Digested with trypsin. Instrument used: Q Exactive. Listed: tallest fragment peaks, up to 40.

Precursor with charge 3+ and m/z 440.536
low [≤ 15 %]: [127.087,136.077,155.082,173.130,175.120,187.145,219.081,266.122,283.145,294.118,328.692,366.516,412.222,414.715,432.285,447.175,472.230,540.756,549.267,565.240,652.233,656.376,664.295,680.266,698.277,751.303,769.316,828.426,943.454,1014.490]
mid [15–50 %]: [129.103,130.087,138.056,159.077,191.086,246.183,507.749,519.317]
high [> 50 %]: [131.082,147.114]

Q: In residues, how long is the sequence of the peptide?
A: Residues: 13.

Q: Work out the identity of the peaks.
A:
- 147.11: y1 +K
- 246.18: y2 +V
- 173.13: y3 2+ +V
- 432.29: y4 +S
- 519.32: y5 +S
- 656.38: y6 +H
- 328.69: y6 2+
- 828.43: y8 +GD
- 414.72: y8 2+
- 943.45: y9 +D
- 472.23: y9 2+
- 1014.49: y10 +A
- 507.75: y10 2+
- 159.08: b2 +SA
- 129.10: y1-H2O
- 130.09: y1-NH3
- 131.08: a2
- 191.09: AM(ox)-CO internal
- 219.08: AM(ox) internal

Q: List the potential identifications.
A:
1. SAM(ox)ADGDHSSVVK	very strong

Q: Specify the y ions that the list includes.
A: y1, y2, y3, y4, y5, y6, y8, y9 and y10.